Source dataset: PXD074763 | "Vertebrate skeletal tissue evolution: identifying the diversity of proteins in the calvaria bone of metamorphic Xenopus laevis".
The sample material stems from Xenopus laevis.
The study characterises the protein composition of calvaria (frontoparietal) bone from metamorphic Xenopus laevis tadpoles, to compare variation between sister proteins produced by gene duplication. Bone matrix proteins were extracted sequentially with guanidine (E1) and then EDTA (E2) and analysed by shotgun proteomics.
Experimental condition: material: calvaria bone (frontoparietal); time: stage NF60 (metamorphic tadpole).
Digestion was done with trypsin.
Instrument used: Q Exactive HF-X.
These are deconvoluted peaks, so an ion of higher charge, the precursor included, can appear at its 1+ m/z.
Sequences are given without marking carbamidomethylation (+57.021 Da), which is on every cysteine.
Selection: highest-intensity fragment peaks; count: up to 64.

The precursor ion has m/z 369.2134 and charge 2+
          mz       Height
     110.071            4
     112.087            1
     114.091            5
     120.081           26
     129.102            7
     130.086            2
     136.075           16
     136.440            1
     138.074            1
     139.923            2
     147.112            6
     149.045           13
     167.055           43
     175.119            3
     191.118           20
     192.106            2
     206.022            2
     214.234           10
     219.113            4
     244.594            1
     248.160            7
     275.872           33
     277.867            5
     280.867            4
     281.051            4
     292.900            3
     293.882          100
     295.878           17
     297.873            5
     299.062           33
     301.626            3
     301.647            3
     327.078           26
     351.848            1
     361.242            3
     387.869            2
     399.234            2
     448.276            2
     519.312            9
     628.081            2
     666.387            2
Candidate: AFASLTK
Confidence in the match: 95%
Other contenders: none close
Molecular formula: C34H56N8O10
Backbone bonds with an ion: 6 of 6
Neutral mass: 736.412 Da
Termini: one end was not made by the enzyme
Residues whose order the peaks leave open: none
Peak labels:
| m/z | ion |
|---|---|
| 120.081 | imm F |
| 129.102 | y1-H2O |
| 130.086 | y1-NH3 |
| 147.112 | y1 |
| 191.118 | a2 |
| 219.113 | b2 |
| 248.160 | y2 |
| 361.242 | y3 |
| 448.276 | y4 |
| 519.312 | y5 |
| 666.387 | y6 |